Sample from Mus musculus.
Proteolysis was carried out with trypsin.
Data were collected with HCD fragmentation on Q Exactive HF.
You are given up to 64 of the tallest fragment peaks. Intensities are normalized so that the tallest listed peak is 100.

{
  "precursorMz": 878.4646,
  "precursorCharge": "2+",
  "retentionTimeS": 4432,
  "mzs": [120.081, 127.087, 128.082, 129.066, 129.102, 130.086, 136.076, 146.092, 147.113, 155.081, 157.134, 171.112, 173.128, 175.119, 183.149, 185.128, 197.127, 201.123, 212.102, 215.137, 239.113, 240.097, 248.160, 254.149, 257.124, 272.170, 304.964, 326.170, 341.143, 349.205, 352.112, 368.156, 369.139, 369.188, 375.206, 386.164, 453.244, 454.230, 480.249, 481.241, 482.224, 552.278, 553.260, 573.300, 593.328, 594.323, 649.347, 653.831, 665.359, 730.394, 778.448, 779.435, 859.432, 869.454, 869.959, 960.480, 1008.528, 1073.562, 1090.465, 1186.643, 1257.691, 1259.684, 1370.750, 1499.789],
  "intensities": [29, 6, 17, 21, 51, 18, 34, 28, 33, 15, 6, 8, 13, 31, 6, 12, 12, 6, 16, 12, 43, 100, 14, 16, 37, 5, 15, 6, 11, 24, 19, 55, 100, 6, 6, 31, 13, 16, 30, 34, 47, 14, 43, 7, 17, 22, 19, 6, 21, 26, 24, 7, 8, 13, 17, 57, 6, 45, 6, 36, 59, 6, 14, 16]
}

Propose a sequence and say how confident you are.
QQEIALITEHLMTTK
Estimated confidence: 0.99

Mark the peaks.
y1 at 147.113 | y2 at 248.160 | y3 at 349.205 | y4 at 480.249 | y5 at 593.328 | y6 at 730.394 | y7 at 859.432 | y8 at 960.480 | y9 at 1073.562 | y10 at 1186.643 | y11 at 1257.691 | y12 at 1370.750 | y13 at 1499.789 | b2 at 257.124 | b3 at 386.164 | y1-H2O at 129.102 | y1-NH3 at 130.086 | b2-H2O at 239.113 | b2-NH3 at 240.097 | b3-H2O at 368.156 | b3-NH3 at 369.139 | b4-H2O at 481.241 | b4-NH3 at 482.224 | b5-H2O at 552.278 | b5-NH3 at 553.260 | b6-H2O at 665.359 | b7-H2O at 778.448 | b7-NH3 at 779.435 | b9-H2O at 1008.528 | b10-H2O(2+) at 573.300 | p-H2O(2+) at 869.454 | p-NH3(2+) at 869.959 | int(IA-CO) at 157.134 | int(IA) at 185.128 | int(IT-H2O) at 197.127 | int(IT) at 215.137

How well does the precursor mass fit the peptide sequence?
With a calculated m/z of 878.4691, the error comes to -5.1 ppm.

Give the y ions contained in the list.
y1, y2, y3, y4, y5, y6, y7, y8, y9, y10, y11, y12 and y13.

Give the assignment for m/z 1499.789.
m/z: 1499.789 | Ion: y13 | Description: the last 13 residues (EIALITEHLMTTK), charge 1+

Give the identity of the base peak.
Ion b2-NH3 is the peak at m/z 240.097: the first 2 residues (QQ), charge 1+ after loss of ammonia.